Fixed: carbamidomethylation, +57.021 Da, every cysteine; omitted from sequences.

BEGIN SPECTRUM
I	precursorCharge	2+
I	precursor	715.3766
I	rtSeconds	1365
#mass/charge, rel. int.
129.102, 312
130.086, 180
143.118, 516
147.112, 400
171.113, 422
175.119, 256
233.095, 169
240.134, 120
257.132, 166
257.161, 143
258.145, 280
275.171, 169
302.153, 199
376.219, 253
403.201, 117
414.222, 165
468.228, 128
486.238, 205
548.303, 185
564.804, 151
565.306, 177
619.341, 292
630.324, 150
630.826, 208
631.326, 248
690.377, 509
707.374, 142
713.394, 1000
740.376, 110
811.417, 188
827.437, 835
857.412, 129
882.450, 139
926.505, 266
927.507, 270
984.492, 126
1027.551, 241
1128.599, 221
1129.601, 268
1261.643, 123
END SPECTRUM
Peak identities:
y1	147.112
y2	275.171
y3	376.219
y5	548.303
y6	619.341
y7	690.377
y8	827.437
y8(2+)	414.222
y9	926.505
y10	1027.551
y11	1128.599
y11(2+)	564.804
y12(2+)	630.324
b2	171.113
b3	302.153
b4	403.201
b7	740.376
b8	811.417
b9	882.450
y1-H2O	129.102
y1-NH3	130.086
y2-H2O	257.161
y2-NH3	258.145
b5-H2O	486.238
a2	143.118
internal-MT	233.095
y11(2+) M+1	565.306
y12(2+) M+1	630.826
y12(2+) M+2	631.326
y9 M+1	927.507
y11 M+1	1129.601
Rank 1: GLMTTVHAATATQK - 0.99
Precursor mass error: -0.6 ppm
Share of listed intensity explained: 78%
Bonds covered: 11 of 13
Neutral mass: 1428.739 Da

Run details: Cleaved with trypsin. Instrument: Orbitrap Fusion (fragmentation by HCD).